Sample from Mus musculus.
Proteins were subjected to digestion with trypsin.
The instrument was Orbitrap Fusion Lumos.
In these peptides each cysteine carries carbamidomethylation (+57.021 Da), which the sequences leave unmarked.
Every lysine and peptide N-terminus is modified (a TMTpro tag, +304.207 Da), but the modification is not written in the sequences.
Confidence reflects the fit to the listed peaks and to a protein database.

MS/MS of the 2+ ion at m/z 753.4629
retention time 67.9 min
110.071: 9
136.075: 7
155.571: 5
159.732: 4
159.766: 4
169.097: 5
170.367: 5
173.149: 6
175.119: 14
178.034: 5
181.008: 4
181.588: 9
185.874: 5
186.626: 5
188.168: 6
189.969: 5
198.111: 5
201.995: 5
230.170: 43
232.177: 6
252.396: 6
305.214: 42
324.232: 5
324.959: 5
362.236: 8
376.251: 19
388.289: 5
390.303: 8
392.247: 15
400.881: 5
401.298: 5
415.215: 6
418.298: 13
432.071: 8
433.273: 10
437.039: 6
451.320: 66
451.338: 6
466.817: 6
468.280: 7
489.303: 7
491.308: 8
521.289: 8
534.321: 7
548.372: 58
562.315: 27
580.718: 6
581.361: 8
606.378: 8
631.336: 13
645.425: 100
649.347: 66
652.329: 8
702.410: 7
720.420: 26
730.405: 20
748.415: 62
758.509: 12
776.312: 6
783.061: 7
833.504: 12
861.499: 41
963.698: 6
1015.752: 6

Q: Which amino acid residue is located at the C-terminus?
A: Lysine, K.

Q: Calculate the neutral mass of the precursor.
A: The calculation (m/z − 1.00728) × 2 returns 1504.911 Da.

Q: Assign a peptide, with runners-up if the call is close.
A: AGESVLPPK (0.99)

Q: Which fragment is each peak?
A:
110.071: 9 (unknown)
136.075: 7 (unknown)
155.571: 5 (unknown)
159.732: 4 (unknown)
159.766: 4 (unknown)
169.097: 5 (unknown)
170.367: 5 (unknown)
173.149: 6 (unknown)
175.119: 14 (unknown)
178.034: 5 (unknown)
181.008: 4 (unknown)
181.588: 9 (unknown)
185.874: 5 (unknown)
186.626: 5 (unknown)
188.168: 6 (unknown)
189.969: 5 (unknown)
198.111: 5 (unknown)
201.995: 5 (unknown)
230.170: 43 (unknown)
232.177: 6 (unknown)
252.396: 6 (unknown)
305.214: 42 (tag ion)
324.232: 5 (unknown)
324.959: 5 (unknown)
362.236: 8 (unknown)
376.251: 19 (b1)
388.289: 5 (unknown)
390.303: 8 (unknown)
392.247: 15 (unknown)
400.881: 5 (unknown)
401.298: 5 (unknown)
415.215: 6 (unknown)
418.298: 13 (unknown)
432.071: 8 (unknown)
433.273: 10 (b2)
437.039: 6 (unknown)
451.320: 66 (y1)
451.338: 6 (unknown)
466.817: 6 (unknown)
468.280: 7 (unknown)
489.303: 7 (unknown)
491.308: 8 (unknown)
521.289: 8 (unknown)
534.321: 7 (a3)
548.372: 58 (y2)
562.315: 27 (b3)
580.718: 6 (unknown)
581.361: 8 (unknown)
606.378: 8 (unknown)
631.336: 13 (b4-18)
645.425: 100 (y3)
649.347: 66 (b4)
652.329: 8 (unknown)
702.410: 7 (unknown)
720.420: 26 (a5)
730.405: 20 (b5-18)
748.415: 62 (b5)
758.509: 12 (y4)
776.312: 6 (unknown)
783.061: 7 (unknown)
833.504: 12 (a6)
861.499: 41 (b6)
963.698: 6 (unknown)
1015.752: 6 (unknown)

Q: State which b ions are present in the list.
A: b1, b2, b3, b4, b5 and b6.

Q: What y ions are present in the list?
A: y1, y2, y3 and y4.

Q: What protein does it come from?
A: Protein PRRC2C (Prrc2c, Q3TLH4), residues 1499 to 1507.

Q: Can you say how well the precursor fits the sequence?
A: The mass error is +0.1 ppm, as the calculated m/z is 753.4628.